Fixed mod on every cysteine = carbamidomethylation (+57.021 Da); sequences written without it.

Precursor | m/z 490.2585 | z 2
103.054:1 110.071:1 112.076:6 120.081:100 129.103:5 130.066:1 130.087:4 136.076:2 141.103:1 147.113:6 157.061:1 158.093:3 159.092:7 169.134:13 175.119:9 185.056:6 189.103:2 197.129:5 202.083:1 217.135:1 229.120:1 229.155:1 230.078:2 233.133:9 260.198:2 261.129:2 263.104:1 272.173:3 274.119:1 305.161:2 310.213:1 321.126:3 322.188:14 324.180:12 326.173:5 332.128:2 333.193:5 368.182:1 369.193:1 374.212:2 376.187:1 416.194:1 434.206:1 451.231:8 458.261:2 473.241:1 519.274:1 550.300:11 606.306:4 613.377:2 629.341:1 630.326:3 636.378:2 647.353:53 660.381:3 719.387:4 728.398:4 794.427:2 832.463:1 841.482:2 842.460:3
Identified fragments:
y1 +K 147.113
y2 +W 333.193
y3 +W 519.274
y4 +S 606.306
y5 +I 719.387
b2 +M[+15.9949]L 261.129
b3 +I 374.212
y1-H2O 129.103
y1-NH3 130.087
b2-CH4SO 197.129
b3-CH4SO 310.213
a2 233.133
precursor-CH4SO(2+) 458.261
imm. W 159.092
Potential peptides:
- M[+15.9949]LISWWK [90%]
Molecular formula: C48H70N10O10S
Calculated monoisotopic mass: 978.4997 Da
Neutral mass: 978.502 Da

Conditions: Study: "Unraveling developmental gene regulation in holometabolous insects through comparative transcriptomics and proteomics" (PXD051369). The sample was obtained from Bombyx mori. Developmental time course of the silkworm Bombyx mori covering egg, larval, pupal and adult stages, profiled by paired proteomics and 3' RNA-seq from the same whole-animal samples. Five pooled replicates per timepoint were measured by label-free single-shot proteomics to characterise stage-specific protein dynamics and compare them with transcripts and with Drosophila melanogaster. Sample details: material: whole animal; time: pupa, day 3 post-pupation; stage: pupa. Cleaved with trypsin. Peptides were fragmented with HCD and the spectra were recorded on Orbitrap Exploris 480.